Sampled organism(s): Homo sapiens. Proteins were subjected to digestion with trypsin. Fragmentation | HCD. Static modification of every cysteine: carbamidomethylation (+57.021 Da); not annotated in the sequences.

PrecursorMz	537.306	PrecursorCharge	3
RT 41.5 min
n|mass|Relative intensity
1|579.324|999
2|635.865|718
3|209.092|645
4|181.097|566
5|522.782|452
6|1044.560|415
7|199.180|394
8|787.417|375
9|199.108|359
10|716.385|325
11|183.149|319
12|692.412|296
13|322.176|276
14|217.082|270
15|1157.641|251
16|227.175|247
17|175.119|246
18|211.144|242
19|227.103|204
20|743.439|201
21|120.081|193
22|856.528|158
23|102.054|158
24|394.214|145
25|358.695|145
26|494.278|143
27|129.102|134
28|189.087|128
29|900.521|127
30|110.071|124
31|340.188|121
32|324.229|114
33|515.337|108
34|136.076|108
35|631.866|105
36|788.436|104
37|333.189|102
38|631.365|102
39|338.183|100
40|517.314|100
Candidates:
#1 (ac)-SPILLGSLAHQIYR [almost certain, 99%]
Formula: C74H120N20O20 | Calculated mass: 1608.8988 Da | Protein: 3-hydroxyisobutyrate dehydrogenase, mitochondrial (HIBADH, P31937) | Organism: Homo sapiens | Neutral mass: 1608.896 Da
Peak assignments:
m/z 175.119: y1+
m/z 338.183: y2+
m/z 579.324: y4+
m/z 716.385: y5+
m/z 358.695: y5++
m/z 787.417: y6+
m/z 394.214: y6++
m/z 900.521: y7+
m/z 494.278: y8++
m/z 1044.560: y9+
m/z 522.782: y9++
m/z 1157.641: y10+
m/z 635.865: y11++
m/z 692.412: y12++
m/z 227.103: b2+
m/z 340.188: b3+
m/z 209.092: b2-H2O+
m/z 322.176: b3-H2O+
m/z 102.054: a1+
m/z 199.108: a2+
m/z 183.149: int(PI-CO)
m/z 199.180: int(IL-CO)
m/z 211.144: int(PI)
m/z 227.175: int(IL)
m/z 324.229: int(PIL)
m/z 110.071: imm(H)
m/z 136.076: imm(Y)